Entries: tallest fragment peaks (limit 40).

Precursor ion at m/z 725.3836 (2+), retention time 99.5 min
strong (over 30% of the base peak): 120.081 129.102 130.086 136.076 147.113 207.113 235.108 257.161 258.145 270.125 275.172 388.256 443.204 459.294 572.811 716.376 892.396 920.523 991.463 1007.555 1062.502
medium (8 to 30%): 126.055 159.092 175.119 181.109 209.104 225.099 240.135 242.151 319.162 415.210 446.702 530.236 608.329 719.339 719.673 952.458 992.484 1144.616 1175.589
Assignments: y1 at 147.113 | y2 at 275.172 | y3 at 388.256 | y4 at 459.294 | y8 at 920.523 | y9 at 1007.555 | y10 at 1144.616 | y10²⁺ at 572.811 | y11²⁺ at 608.329 | b2 at 235.108 | b4 at 443.204 | b5 at 530.236 | b8 at 892.396 | b8²⁺ at 446.702 | b9 at 991.463 | b10 at 1062.502 | b11 at 1175.589 | y1-H2O at 129.102 | y1-NH3 at 130.086 | y2-H2O at 257.161 | y2-NH3 at 258.145 | a2 at 207.113 | a4 at 415.210 | precursor-H2O²⁺ at 716.376 | internal-AH-CO at 181.109 | internal-AH at 209.104 | internal-HS at 225.099 | internal-LQ at 242.151 | imm F at 120.081
Putative peptide: SFAHSSFQVALQK (prob. 0.99)
Mods: none | Calculated monoisotopic mass: 1448.7412 Da | Mass error: +7.9 ppm | Matched intensity: 77% | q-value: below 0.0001 | Observed mass: 1448.753 Da | Order taken from the database: S1-F2, S6-Q8

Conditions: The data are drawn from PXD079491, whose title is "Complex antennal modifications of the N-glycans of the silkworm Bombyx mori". The sample was obtained from Bombyx mori. Sample details: extract: HILIC glycopeptide enrichment, trypsin in-solution digest. Proteins were proteolysed with trypsin. Acquired on Q Exactive HF with HCD.